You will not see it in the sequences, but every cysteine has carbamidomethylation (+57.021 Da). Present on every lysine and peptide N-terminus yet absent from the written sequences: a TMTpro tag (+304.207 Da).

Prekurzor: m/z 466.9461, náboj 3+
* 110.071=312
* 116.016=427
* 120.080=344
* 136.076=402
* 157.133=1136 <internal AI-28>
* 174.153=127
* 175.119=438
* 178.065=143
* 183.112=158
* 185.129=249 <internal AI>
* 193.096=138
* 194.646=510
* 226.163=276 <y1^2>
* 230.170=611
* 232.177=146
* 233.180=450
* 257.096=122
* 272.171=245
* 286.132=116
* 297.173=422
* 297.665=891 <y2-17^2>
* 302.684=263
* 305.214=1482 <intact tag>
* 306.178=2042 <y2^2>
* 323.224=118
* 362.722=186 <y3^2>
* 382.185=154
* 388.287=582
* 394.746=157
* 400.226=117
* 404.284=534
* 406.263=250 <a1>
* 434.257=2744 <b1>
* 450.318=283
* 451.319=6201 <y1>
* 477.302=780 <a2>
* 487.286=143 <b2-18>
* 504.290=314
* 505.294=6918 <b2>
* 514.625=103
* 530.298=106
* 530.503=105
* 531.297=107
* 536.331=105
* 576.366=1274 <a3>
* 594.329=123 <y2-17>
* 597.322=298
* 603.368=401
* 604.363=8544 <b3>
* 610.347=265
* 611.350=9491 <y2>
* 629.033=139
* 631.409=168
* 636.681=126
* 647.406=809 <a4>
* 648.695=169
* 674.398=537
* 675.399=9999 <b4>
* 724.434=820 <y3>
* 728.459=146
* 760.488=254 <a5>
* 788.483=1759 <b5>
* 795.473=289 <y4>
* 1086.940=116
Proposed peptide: EAVAICK [confident, 99%]
Modifications: only the fixed ones | Precursor mass error: -2.4 ppm | Explained intensity: 84% | Bond coverage: 6 of 6 | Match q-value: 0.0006 | Order taken from the database: none

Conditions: Sample organism: Homo sapiens. Sample details: run type: fraction series; material: spinal cord tissue; extract: high-pH reversed-phase peptide fraction; fraction: 87. Peptides were generated by digestion with trypsin. The instrument was Orbitrap Astral, and the fragmentation method was HCD.